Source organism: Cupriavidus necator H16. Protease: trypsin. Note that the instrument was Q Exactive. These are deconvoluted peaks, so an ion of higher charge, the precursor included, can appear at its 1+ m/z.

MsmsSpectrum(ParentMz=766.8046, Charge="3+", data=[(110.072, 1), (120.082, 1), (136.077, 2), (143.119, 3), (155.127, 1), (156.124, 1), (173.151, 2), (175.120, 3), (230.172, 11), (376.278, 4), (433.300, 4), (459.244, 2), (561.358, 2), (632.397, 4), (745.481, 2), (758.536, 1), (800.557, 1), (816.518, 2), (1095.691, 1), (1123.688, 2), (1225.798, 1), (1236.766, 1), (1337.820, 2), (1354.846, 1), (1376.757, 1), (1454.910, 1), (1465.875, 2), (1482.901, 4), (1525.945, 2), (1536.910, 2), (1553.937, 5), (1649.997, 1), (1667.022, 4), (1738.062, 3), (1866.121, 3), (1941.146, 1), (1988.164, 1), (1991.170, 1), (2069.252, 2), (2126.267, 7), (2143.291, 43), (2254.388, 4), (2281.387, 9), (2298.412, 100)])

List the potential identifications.
1. [TMT6plex]-GK[TMT6plex]RPGWLTQALAQGK[TMT6plex] (prob. 0.99)

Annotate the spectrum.
y1 +K[TMT6plex] = 376.28, y2 +G = 433.30, y3 +Q = 561.36, y4 +A = 632.40, y5 +L = 745.48, y6 +A = 816.52, b3 +[TMT6plex]-GK[TMT6plex]R = 800.56, b8 = 1354.85, b9 +Q = 1482.90, b10 +A = 1553.94, b11 +L = 1667.02, b12 +A = 1738.06, b13 +Q = 1866.12, b6-17 = 1123.69, b7-17 = 1236.77, b8-17 = 1337.82, b9-17 = 1465.88, b10-17 = 1536.91, b11-17 = 1650.00, a9 = 1454.91, a10 = 1525.95, p = 2298.41, cleaved tag = 230.17

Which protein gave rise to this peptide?
H-NS histone family protein (H16_B0227, Q0K4P6), residues 80 to 94.